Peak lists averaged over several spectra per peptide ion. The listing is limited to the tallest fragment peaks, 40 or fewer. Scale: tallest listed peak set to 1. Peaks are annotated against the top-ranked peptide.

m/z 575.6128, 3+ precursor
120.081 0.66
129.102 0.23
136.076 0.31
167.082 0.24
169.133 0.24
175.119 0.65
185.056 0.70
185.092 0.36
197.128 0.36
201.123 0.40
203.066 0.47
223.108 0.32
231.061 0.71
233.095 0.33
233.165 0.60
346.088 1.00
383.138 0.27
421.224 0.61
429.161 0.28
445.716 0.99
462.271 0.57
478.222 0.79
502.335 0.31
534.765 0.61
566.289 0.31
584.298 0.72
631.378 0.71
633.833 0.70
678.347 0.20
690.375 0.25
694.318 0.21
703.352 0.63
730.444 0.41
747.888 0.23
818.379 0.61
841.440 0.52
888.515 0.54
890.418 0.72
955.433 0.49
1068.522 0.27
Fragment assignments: 136.076 [imm(Y)]; 175.119 [y1]; 203.066 [a2]; 231.061 [b2]; 346.088 [b3]; 445.716 [b8-NH3 2+]; 478.222 [y7 2+]; 534.765 [y8 2+]; 566.289 [y4]; 584.298 [y9 2+]; 633.833 [y10 2+]; 690.375 [y11 2+]; 703.352 [y5]; 747.888 [y12 2+]; 818.379 [y6]; 890.418 [b8-NH3]; 955.433 [y7]; 1068.522 [y8]
Matches:
1. DDN(deam)LVVLHDHYLDR: firm, 99%
Modifications: deamidation on N3 | Calculated monoisotopic mass: 1723.8166 Da | Matched intensity: 54% | Bonds covered: 10 of 13 | Protein match: Glycerophosphodiester phosphodiesterase, periplasmic (glpQ, P09394) | Protein's organism: Escherichia coli | Order not fixed by the main ion series: Y11-D13

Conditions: Organism: Escherichia coli. The method of fragmentation was HCD.